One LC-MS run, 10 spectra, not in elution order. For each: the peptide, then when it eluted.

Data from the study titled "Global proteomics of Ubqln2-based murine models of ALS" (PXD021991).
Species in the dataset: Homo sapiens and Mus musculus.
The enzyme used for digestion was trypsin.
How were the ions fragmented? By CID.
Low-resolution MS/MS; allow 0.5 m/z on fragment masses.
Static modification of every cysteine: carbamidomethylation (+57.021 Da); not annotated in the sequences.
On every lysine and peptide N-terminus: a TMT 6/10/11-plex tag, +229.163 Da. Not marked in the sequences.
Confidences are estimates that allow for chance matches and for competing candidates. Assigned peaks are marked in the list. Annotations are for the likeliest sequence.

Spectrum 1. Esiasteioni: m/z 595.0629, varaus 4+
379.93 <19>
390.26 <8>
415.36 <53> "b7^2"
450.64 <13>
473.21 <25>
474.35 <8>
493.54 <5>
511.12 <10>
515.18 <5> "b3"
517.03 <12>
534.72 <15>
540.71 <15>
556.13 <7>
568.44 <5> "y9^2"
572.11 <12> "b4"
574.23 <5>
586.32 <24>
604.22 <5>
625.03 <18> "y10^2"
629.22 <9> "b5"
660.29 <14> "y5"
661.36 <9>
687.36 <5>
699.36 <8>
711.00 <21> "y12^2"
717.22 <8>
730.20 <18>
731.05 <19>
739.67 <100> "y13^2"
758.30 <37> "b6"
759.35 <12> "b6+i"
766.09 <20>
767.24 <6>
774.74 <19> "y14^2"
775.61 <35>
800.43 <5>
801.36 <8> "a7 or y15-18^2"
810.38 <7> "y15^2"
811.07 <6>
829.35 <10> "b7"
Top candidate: ADVGGEAAGTAINHSHMLLQR 99%
Retention time: 86.5 min

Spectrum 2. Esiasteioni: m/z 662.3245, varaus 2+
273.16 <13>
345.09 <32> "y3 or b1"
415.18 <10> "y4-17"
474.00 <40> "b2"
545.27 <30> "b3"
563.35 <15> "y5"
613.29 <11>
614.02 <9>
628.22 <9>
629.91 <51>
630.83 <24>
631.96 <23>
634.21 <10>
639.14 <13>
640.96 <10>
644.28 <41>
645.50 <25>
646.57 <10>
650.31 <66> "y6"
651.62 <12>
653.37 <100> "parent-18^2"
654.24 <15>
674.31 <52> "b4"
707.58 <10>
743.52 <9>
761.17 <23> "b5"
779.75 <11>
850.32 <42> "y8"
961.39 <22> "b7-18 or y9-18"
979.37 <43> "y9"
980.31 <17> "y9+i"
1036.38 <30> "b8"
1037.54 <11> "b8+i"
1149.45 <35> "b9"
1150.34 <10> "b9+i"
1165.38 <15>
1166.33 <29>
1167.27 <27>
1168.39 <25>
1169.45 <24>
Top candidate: DEAESMSGLR 99%
Retention time: 33.3 min

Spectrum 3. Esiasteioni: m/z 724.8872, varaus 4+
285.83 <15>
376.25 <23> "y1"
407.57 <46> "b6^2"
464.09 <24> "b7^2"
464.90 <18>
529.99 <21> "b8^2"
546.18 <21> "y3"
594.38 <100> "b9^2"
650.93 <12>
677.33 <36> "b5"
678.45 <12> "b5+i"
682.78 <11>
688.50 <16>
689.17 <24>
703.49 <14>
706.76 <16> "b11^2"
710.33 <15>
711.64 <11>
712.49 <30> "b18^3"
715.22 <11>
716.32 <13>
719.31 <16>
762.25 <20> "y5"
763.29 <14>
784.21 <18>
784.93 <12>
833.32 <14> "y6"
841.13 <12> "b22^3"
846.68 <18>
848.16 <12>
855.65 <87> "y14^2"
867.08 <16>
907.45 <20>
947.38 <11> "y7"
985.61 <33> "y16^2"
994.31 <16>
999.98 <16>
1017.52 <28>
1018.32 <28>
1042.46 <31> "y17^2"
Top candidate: SSSSVHLMEPQTTVVHNATDGIK 99%
Retention time: 101.3 min

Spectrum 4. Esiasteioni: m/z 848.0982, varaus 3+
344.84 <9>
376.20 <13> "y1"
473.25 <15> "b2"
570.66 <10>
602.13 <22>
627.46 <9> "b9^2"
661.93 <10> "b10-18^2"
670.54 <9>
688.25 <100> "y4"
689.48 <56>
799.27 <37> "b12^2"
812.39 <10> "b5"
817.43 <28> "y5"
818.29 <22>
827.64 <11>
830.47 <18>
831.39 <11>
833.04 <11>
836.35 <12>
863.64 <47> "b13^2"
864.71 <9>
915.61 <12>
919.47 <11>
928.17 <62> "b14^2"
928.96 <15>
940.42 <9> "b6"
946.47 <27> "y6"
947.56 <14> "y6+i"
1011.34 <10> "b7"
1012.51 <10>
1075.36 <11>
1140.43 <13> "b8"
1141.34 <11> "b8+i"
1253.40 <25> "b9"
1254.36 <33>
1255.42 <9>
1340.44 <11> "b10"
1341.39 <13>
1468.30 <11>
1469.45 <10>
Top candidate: DQPNQQAELSQQEEPSQK 99%
Retention time: 44.1 min

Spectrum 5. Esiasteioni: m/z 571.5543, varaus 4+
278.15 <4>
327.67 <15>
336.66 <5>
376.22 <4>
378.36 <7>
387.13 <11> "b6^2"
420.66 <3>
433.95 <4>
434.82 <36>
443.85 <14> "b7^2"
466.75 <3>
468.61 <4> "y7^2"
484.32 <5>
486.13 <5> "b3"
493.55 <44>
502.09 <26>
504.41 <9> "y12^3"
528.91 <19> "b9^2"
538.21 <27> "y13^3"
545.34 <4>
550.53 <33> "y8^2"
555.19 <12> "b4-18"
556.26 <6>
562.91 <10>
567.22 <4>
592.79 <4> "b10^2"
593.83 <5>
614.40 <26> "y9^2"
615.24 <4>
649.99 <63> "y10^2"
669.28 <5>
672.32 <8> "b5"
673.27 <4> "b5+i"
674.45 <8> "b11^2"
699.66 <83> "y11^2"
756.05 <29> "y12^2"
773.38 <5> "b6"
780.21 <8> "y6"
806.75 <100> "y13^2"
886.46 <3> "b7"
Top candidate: AGQSVTIVAQYRPEEYSR 99%
Retention time: 83.7 min

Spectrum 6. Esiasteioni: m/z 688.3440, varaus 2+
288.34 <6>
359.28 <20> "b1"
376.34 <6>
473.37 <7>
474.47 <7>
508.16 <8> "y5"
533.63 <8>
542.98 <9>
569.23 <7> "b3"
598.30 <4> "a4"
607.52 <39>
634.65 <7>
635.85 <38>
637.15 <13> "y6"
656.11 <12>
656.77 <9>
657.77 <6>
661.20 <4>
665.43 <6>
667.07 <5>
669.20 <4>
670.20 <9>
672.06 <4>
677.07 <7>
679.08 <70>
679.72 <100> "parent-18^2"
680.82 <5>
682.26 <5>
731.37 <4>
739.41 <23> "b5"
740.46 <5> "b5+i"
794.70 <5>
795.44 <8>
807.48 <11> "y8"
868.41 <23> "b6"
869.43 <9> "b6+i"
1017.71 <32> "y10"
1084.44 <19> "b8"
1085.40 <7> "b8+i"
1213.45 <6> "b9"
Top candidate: EPLGLESEEGS 99%
Retention time: 69.1 min

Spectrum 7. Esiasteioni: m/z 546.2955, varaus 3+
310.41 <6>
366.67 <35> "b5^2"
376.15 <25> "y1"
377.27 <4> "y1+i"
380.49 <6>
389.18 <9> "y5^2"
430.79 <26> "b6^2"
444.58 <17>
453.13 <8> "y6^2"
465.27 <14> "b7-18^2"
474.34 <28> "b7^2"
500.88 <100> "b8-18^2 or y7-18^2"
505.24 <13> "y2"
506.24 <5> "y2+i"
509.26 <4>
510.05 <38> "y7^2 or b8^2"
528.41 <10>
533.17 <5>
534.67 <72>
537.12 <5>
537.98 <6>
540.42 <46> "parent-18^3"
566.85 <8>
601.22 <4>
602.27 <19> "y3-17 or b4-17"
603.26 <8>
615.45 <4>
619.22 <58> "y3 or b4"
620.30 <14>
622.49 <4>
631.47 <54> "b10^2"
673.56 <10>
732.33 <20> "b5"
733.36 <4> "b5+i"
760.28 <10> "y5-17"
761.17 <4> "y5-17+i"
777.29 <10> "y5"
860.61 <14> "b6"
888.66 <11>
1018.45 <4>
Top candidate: SGNMIQSANEK 99%
Retention time: 44.2 min

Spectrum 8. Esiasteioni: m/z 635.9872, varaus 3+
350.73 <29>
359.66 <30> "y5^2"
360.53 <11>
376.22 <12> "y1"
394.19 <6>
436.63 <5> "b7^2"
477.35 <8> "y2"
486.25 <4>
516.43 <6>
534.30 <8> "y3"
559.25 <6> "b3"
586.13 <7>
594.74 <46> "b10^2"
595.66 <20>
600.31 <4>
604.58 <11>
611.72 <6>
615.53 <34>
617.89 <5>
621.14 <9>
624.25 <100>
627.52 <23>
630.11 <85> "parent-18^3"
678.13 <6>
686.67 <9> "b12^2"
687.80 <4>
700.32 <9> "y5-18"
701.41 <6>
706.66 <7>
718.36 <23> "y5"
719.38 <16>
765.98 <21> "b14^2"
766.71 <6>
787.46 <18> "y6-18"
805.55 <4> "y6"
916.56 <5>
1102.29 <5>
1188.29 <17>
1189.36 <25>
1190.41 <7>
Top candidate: AEEPSGADDSPSGTK 99%
Retention time: 26.7 min

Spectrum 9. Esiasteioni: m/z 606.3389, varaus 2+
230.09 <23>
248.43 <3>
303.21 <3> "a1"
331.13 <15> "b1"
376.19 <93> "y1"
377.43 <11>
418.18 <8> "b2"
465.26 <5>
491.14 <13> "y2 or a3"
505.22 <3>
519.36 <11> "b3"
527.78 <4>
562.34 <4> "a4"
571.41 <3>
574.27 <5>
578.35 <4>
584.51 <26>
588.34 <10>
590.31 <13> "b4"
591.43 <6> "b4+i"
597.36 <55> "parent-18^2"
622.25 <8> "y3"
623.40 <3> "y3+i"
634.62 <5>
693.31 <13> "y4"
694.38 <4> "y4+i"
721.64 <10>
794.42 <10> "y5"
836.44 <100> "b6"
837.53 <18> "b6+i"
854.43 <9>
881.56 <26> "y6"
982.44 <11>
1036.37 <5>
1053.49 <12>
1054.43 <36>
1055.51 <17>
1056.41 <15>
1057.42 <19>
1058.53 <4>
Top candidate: TSTAMDK 99%
Retention time: 23.6 min

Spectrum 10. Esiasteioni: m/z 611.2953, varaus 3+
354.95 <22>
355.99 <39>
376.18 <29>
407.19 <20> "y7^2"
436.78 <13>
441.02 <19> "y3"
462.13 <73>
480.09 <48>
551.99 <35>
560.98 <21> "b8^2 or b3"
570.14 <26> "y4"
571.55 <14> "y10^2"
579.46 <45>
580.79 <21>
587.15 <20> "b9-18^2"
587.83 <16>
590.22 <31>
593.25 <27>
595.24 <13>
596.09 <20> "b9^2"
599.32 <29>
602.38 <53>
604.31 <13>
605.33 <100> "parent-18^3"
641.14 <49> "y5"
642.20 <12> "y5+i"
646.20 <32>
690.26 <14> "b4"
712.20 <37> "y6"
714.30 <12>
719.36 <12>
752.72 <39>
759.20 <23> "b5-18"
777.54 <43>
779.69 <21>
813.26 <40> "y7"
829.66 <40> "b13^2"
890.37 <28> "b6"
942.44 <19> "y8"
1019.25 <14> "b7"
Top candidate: MAEESLETAAEHER 99%
Retention time: 55.2 min